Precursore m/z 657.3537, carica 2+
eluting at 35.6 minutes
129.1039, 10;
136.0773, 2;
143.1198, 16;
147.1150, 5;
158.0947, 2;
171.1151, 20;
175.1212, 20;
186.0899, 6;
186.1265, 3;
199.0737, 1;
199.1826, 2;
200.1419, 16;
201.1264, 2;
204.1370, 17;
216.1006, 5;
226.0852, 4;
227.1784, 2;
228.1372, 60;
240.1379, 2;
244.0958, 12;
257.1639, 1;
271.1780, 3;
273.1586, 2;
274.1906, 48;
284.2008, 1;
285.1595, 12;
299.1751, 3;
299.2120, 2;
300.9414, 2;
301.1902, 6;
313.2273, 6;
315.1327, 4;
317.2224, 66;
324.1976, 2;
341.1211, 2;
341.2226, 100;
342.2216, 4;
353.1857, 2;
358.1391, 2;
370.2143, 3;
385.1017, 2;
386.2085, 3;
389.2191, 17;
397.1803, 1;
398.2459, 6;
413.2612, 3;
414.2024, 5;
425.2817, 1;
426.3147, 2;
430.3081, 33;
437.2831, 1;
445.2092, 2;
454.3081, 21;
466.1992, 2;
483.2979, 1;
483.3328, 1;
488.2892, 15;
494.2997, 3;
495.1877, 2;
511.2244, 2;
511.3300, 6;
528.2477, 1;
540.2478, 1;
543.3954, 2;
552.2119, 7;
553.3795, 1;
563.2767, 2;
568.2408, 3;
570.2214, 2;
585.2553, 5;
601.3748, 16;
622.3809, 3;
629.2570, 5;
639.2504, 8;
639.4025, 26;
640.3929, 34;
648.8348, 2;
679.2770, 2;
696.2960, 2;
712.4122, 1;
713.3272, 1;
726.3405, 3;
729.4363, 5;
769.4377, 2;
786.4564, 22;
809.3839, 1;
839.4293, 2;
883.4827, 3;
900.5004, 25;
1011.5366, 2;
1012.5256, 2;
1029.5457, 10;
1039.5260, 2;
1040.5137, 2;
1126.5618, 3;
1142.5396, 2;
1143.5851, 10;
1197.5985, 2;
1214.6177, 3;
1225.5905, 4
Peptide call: VANENGQIVDVR
Reliability: high, 99%
PTMs: none
Elemental formula: C54H92N18O20
Precursor mass error: +14.7 ppm
Intensity explained: 46%
Bond coverage: 11 of 11
Protein: Rhodanese-like domain protein (C122C_2004, A0A9Q3SXN2)
Species: Leuconostoc gasicomitatum
Measured neutral mass: 1312.693 Da
Stretches of unproven order: none
Annotated peaks:
  175.1212 y(1)
  274.1906 y(2)
  389.2191 y(3)
  488.2892 y(4)
  601.3748 y(5)
  729.4363 y(6)
  786.4564 y(7)
  900.5004 y(8)
  1029.5457 y(9)
  1143.5851 y(10)
  1214.6177 y(11)
  171.1151 b(2)
  285.1595 b(3)
  414.2024 b(4)
  528.2477 b(5)
  713.3272 b(7)
  1040.5137 b(10)
  158.0947 y(1)-NH3
  712.4122 y(6)-NH3
  1011.5366 y(9)-H2O
  1012.5256 y(9)-NH3
  1126.5618 y(10)-NH3
  1197.5985 y(11)-NH3
  397.1803 b(4)-NH3
  511.2244 b(5)-NH3
  568.2408 b(6)-NH3
  809.3839 b(8)-NH3
  143.1198 a(2)
  257.1639 a(3)
  386.2085 a(4)
  648.8348 p-NH3++
  299.1751 int GQI
  315.1327 int ANE
  341.2226 int QIV
  358.1391 int NEN
  398.2459 int GQIV

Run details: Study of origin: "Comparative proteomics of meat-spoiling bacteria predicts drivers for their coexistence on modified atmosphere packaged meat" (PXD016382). Conditions of this sample: material: bacterial cells; medium: meat simulation medium; time: exponential growth phase. The digest was prepared with trypsin. Which instrument and fragmentation? Q Exactive HF-X and HCD.